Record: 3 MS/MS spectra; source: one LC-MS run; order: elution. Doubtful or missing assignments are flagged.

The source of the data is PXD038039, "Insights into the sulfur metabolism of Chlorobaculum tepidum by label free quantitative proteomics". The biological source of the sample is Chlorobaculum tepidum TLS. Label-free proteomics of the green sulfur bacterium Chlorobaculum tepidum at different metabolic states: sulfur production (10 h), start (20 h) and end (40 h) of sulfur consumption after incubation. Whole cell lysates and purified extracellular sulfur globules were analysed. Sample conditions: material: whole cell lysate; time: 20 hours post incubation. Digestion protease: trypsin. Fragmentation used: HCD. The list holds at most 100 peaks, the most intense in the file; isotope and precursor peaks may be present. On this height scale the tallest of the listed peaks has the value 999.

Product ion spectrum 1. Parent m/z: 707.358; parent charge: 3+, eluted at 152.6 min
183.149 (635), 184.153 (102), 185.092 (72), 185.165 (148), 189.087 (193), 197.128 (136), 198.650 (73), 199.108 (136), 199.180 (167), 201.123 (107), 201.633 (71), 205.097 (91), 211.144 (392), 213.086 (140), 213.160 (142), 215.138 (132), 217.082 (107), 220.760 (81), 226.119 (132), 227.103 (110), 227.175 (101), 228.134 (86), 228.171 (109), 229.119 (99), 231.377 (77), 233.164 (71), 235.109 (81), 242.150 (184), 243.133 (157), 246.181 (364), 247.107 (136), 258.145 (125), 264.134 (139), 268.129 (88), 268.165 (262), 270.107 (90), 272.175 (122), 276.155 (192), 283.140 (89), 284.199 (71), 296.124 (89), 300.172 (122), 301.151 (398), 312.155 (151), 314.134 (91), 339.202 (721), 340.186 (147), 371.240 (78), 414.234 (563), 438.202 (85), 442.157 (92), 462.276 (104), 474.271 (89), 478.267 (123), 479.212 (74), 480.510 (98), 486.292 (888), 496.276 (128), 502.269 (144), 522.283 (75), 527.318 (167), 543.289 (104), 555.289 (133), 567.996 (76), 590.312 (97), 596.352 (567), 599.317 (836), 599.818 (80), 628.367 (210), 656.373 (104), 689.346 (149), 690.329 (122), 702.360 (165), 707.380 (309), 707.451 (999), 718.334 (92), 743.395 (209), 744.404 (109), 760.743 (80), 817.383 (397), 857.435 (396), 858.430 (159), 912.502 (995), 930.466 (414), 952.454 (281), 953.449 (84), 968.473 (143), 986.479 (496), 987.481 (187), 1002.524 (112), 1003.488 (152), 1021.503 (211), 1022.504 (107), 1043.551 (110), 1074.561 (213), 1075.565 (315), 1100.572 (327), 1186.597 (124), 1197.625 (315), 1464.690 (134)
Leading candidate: IWDKIYDSIENDTIIN[Ammonia-loss]GK
Confidence: 70%
Other candidates: another sequence or form - 30%
Observed mass: 2119.052 Da
Labelled peaks:
301.151  y3
414.234  y4
527.318  y5
628.367  y6
743.395  y7
857.435  y8
986.479  y9
1186.597  y11
1464.690  y13
300.172  b2
543.289  b4
656.373  b5
1021.503  b8
689.346  b11^2
283.140  y3-H2O
199.108  y4-NH3^2
968.473  y9-H2O
1003.488  b8-H2O
272.175  a2
268.129  int(IN[Ammonia-loss]G)
479.212  int(IYDS)
744.404  y7 isotope
858.430  y8 isotope
987.481  y9 isotope
1022.504  b8 isotope

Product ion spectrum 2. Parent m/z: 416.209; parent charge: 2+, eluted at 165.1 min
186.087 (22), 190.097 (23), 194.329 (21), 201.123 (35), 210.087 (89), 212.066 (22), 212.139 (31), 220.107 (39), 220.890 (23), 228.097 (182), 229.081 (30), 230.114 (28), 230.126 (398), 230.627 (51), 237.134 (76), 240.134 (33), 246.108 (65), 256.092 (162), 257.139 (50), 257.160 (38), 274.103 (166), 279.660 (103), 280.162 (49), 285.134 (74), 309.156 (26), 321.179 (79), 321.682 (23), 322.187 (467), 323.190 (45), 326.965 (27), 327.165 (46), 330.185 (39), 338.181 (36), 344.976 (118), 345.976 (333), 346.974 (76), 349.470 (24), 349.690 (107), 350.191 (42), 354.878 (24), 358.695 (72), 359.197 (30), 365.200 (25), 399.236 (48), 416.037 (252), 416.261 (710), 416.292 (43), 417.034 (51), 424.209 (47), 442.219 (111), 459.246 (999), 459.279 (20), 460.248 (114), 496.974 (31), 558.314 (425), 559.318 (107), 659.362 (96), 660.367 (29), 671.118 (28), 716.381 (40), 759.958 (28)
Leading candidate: DGTVHFR
Confidence: 99%
Other candidates: nothing close
Protein match: Large ribosomal subunit protein bL27 (rpmA, Q8KCB7) | Observed mass: 830.403 Da | Termini: one end was not made by the enzyme
Labelled peaks:
322.187  y2
459.246  y3
558.314  y4
279.660  y4^2
659.362  y5
330.185  y5^2
716.381  y6
358.695  y6^2
274.103  b3
442.219  y3-NH3
321.179  y5-H2O^2
349.690  y6-H2O^2
256.092  b3-H2O
246.108  a3
201.123  int(TV)
237.134  int(VH)
257.139  int(HF-CO)
285.134  int(HF)
338.181  int(TVH)
280.162  y4^2 isotope
321.682  y5-H2O^2 isotope
323.190  y2 isotope
350.191  y6-H2O^2 isotope
359.197  y6^2 isotope
460.248  y3 isotope
559.318  y4 isotope
660.367  y5 isotope

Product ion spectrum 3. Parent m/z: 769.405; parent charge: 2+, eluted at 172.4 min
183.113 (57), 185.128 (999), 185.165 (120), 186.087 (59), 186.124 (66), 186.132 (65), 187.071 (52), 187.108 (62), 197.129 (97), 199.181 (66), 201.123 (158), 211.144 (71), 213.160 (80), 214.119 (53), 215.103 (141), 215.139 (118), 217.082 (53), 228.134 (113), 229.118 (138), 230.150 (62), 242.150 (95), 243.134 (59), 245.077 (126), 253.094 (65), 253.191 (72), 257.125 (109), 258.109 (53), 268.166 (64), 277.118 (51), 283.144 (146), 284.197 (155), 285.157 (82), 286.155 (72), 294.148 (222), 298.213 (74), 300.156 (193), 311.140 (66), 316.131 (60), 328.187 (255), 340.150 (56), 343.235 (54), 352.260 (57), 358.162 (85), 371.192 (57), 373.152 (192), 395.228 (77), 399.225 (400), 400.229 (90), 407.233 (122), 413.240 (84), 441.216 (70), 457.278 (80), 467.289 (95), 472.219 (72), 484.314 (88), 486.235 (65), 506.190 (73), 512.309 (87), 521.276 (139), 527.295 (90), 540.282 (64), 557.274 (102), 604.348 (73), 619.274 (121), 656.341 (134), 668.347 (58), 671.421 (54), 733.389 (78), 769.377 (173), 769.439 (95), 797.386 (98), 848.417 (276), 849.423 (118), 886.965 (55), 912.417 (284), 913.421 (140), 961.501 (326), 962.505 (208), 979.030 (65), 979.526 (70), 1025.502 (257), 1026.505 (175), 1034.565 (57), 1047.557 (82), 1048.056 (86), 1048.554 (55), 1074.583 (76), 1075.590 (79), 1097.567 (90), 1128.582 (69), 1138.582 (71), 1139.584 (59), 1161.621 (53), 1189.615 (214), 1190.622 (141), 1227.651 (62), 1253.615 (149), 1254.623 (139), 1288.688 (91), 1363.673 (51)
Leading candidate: ALVDIIDEFNLM[Oxidation]K as its M+1 isotope
Confidence: 99%
Other candidates: nothing close
Protein match: Biopolymer transporter ExbD (CT1584, Q8KC42) | Observed mass: 1536.795 Da (M+1 peak)
Labelled peaks:
294.148  y2
407.233  y3
521.276  y4
668.347  y5
797.386  y6
912.417  y7
1025.502  y8
1138.582  y9
1253.615  y10
733.389  y12^2
185.128  b2
284.197  b3
399.225  b4
512.309  b5
230.150  y2-CH4SO
277.118  y2-NH3
343.235  y3-CH4SO
457.278  y4-CH4SO
604.348  y5-CH4SO
848.417  y7-CH4SO
961.501  y8-CH4SO
1074.583  y9-CH4SO
1189.615  y10-CH4SO
1288.688  y11-CH4SO
484.314  a5
328.187  int(LVD)
340.150  int(IDE-H2O)
358.162  int(IDE)
506.190  int(DEFN)
400.229  b4 isotope
849.423  y7-CH4SO isotope
913.421  y7 isotope
962.505  y8-CH4SO isotope
1026.505  y8 isotope
1075.590  y9-CH4SO isotope
1139.584  y9 isotope
1190.622  y10-CH4SO isotope
1254.623  y10 isotope